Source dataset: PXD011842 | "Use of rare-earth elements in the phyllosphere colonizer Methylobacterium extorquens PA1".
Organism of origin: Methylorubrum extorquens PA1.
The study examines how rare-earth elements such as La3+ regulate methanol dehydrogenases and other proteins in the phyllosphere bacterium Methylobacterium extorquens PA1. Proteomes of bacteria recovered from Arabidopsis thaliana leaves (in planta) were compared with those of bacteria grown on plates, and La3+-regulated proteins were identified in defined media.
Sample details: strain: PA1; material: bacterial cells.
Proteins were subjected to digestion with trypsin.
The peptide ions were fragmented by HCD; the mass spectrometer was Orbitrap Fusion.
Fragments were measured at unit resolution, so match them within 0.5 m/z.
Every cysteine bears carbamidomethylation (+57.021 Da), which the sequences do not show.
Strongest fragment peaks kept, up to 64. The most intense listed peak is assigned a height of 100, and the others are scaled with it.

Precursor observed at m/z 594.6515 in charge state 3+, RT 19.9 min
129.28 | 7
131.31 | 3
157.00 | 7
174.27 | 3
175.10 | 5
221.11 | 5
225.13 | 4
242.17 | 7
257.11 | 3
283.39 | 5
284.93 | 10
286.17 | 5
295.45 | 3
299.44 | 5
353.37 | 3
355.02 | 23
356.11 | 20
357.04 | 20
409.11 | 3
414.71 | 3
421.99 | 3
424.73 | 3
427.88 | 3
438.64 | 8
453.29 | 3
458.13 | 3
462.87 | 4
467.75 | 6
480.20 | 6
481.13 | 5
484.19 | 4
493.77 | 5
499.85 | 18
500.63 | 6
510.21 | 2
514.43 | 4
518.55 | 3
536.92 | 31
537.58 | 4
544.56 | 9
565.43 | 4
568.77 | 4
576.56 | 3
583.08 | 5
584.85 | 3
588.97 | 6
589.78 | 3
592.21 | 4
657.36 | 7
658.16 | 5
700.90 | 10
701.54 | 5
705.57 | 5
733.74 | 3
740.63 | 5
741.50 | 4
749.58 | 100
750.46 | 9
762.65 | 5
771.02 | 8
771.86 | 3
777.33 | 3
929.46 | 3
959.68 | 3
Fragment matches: y1 = 175.10, b2 = 284.93, y13+++ = 499.85, b14+++ = 536.92, y9++ = 544.56, y4 = 565.43, y11++ = 657.36, y12++ = 700.90, y13++ = 749.58
ID: [Carbamyl]-LQPSPEKPAPEPHRR, probability 90%
Modifications: carbamylation on the N-terminus
Monoisotopic mass: 1780.9333 Da
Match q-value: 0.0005
Protein match: Pseudouridine synthase (KEC54_21785, A0AAX3WC06)
Position in protein: 395-409
Protein's organism: Methylorubrum extorquens
Order not fixed by the main ion series: L1-Q2, P5-E6, K7-E11, P12-R14